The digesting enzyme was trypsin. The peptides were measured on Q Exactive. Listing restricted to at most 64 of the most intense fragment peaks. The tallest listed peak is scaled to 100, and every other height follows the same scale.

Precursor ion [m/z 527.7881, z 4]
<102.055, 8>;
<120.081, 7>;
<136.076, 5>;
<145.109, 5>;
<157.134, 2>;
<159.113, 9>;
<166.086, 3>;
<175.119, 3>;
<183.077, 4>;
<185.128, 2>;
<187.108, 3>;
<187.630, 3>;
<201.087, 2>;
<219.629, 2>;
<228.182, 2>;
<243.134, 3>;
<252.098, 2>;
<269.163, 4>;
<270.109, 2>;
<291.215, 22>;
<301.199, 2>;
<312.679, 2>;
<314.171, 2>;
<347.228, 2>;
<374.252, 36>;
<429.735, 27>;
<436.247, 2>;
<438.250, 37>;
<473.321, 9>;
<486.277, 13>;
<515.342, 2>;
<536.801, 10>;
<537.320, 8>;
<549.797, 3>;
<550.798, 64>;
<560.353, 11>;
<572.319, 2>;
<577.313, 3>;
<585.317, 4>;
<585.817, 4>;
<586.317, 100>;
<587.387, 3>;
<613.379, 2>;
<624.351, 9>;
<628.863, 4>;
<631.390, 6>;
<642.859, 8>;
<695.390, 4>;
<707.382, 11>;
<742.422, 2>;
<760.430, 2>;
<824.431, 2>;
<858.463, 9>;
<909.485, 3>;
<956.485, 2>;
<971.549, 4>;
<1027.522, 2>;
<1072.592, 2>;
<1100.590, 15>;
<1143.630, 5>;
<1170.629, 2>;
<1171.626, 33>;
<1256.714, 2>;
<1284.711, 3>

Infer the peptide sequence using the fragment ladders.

The neutral mass of the precursor (m/z 527.7881, 4+) is 2107.123 Da.

y series | from C-terminus | start H2O + H+ (19.018):
y1 291.215: +272.197 = K(+144.10)
y2 438.250: +147.035 = M(+15.99)
y3 537.320: +99.070 = V
y4 624.351: +87.031 = S
y5 695.390: +71.039 = A
y6 824.431: +129.041 = E
From the last y ion up to MH+: 1283.70 = a gap, not read here

b-ion series, N-terminus onward, starting at 1.007 (a proton):
b? 515.342: +514.335 = a gap, not read here
b? 858.463: +343.121 = a gap, not read here
b? 971.549: +113.086 = L/I
b? 1100.590: +129.041 = E
b? 1171.626: +71.036 = A
b? 1284.711: +113.085 = L/I

Sequence with mass gaps: [514.335 Da][343.121 Da]LEALEASVM[Oxidation]K[iTRAQ4plex]. L is written for L/I.

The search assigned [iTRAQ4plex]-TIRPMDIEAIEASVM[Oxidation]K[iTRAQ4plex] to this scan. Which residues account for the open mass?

[iTRAQ4plex]-TIR accounts for the 514.335 gap (calc. 514.335).
PMD accounts for the 343.121 gap (calc. 343.120).
Calculated mass 2107.126 Da; observed 2107.123 Da.

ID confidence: confident, 99%
Fragment matches: 102.055 [imm(E)], 145.109 [tag ion], 157.134 [int(AI-CO)], 159.113 [int(SV-CO)], 183.077 [int(EA-H2O)], 185.128 [int(AI)], 187.108 [int(SV)], 187.630 [y2-CH4SO++], 201.087 [int(EA)], 219.629 [y2++], 243.134 [int(IE)], 269.163 [y3++], 291.215 [y1], 312.679 [y4++], 314.171 [int(IEA)], 374.252 [y2-CH4SO], 429.735 [b6++], 438.250 [y2], 473.321 [y3-CH4SO], 486.277 [b7++], 515.342 [b3], 537.320 [y3], 550.798 [b8++], 560.353 [y4-CH4SO], 577.313 [b9-H2O++], 586.317 [b9++], 624.351 [y4], 631.390 [y5-CH4SO], 642.859 [b10++], 695.390 [y5], 707.382 [b11++], 760.430 [y6-CH4SO], 824.431 [y6], 858.463 [b6], 971.549 [b7], 1072.592 [a8], 1100.590 [b8], 1143.630 [a9], 1171.626 [b9], 1256.714 [a10], 1284.711 [b10]